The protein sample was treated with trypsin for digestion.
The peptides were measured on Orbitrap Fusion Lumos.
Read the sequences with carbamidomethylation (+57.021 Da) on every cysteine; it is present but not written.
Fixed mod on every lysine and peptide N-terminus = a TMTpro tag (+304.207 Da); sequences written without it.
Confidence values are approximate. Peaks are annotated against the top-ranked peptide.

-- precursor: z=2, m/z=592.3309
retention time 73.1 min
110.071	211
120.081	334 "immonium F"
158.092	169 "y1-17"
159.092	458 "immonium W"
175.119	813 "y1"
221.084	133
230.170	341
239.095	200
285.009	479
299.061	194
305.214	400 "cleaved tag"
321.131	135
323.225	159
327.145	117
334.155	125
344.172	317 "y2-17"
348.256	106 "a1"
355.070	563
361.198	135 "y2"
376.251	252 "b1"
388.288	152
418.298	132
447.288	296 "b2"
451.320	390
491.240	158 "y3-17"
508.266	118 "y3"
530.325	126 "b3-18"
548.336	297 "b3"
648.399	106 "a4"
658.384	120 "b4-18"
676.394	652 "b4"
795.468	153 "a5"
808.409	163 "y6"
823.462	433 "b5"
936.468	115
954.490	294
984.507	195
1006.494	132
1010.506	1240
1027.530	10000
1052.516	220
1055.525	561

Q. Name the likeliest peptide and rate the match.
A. {"AATQFWR": "99%"}

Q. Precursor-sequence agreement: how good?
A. Since the calculated m/z is 592.3308, the error works out to +0.2 ppm.

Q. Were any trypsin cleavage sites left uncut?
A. Zero missed sites.

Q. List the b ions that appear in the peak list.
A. b1, b2, b3, b4 and b5.